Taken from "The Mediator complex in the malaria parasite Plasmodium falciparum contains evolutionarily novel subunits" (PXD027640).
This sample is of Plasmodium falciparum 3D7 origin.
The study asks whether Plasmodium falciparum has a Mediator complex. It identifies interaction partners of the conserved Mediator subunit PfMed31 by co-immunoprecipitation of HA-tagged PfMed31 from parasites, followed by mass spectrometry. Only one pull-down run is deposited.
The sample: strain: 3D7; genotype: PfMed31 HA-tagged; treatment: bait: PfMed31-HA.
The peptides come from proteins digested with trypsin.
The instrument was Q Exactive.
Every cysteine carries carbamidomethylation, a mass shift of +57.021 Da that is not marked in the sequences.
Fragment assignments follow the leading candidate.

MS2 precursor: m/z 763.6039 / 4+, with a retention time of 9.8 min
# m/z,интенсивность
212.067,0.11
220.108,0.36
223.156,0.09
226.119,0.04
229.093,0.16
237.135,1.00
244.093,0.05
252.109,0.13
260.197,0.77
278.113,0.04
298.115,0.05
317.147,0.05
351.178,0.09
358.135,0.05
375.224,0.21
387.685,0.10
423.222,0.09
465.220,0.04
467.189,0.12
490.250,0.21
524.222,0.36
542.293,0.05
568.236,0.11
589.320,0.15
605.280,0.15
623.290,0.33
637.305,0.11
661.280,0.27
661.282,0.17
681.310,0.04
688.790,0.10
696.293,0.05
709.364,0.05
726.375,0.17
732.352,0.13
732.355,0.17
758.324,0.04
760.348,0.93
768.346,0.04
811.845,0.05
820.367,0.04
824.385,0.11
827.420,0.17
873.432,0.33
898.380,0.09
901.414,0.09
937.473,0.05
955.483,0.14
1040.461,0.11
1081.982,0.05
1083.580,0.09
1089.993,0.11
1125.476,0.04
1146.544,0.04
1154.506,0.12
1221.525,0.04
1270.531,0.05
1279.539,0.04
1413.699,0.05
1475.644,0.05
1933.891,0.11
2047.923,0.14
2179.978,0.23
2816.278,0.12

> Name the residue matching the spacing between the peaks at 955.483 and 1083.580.
Gap: 128.097 | Match: lysine (K) | Residue mass: 128.095

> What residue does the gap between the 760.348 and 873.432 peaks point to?
The difference is 113.084, which corresponds to leucine or isoleucine (L/I), residue mass 113.084.

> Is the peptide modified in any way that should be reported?
Modifications to report: none.

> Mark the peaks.
260.20 -> y2 | 375.22 -> y3 | 490.25 -> y4 | 589.32 -> y5 | 726.38 -> y6 | 827.42 -> y7 | 955.48 -> y8 | 1083.58 -> y9 | 542.29 -> y9^2 | 1413.70 -> y12 | 1933.89 -> y16 | 2047.92 -> y17 | 1089.99 -> y18^2 | 237.14 -> b2 | 351.18 -> b3 | 465.22 -> b4 | 623.29 -> b6 | 760.35 -> b7 | 873.43 -> b8 | 681.31 -> b12^2 | 1475.64 -> b13 | 937.47 -> y8-18 | 901.41 -> y15-18^2 | 605.28 -> b6-18 | 1154.51 -> b20-18^2 | 732.36 -> a7 | 229.09 -> int NN | 244.09 -> int NE | 252.11 -> int HN | 278.11 -> int NY | 358.14 -> int NNE | 467.19 -> int HVDD

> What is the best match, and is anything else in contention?
VHNNSAHIMNNENYNTDKQTHVDDIK [near certain]

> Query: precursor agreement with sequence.
That is an error of -1.2 ppm, since the calculated m/z is 763.6048.

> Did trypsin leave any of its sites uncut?
The peptide has 1, after K18.

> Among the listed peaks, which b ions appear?
b2, b3, b4, b6, b7, b8, b12 and b13.

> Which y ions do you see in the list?
y2, y3, y4, y5, y6, y7, y8, y9, y12, y16, y17 and y18.